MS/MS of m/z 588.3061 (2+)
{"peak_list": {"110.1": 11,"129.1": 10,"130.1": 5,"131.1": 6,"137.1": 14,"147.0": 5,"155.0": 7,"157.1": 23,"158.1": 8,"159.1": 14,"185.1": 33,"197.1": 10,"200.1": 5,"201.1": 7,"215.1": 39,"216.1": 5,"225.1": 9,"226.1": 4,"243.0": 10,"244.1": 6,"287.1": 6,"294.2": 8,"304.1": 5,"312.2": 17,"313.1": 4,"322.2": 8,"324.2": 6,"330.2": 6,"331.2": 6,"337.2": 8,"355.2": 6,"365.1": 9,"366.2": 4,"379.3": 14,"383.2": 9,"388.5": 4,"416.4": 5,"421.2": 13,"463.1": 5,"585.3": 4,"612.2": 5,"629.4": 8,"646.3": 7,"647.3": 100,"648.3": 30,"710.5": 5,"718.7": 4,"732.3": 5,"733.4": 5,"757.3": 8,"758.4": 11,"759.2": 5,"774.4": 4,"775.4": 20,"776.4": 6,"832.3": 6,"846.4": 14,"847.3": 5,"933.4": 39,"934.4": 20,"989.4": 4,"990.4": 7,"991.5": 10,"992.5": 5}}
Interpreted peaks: 185.1 [y1 +R(+10)]; 322.2 [y2 +H]; 421.2 [y3 +V]; 647.3 [y5 +PE]; 324.2 [y5++]; 775.4 [y6 +Q]; 846.4 [y7 +A]; 933.4 [y8 +S]; 243.0 [b2 +EL]; 330.2 [b3 +S]; 991.5 [b9]; 304.1 [y2-H2O]; 629.4 [y5-H2O]; 757.3 [y6-H2O]; 758.4 [y6-NH3]; 379.3 [y6-H2O++]; 225.1 [b2-H2O]; 312.2 [b3-H2O]; 383.2 [b4-H2O]; 215.1 [a2]; 110.1 [imm H]; 648.3 [y5 iso1]; 759.2 [y6-NH3 iso1]; 776.4 [y6 iso1]; 847.3 [y7 iso1]; 934.4 [y8 iso1]; 992.5 [b9 iso1]
Top hit: ELSAQPEVHR(+10), firm, 99%
Modified residues: a heavy SILAC label on R10 | Mass error: +0.5 ppm | Share of listed intensity explained: 65% | Cleavages seen: 7 of 9

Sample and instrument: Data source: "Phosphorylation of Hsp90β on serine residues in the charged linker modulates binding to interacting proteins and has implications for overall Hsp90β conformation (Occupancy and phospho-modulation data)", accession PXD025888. Derived from Homo sapiens. Instrument used: Orbitrap Fusion. Expect fragment mass errors of up to 0.5 m/z.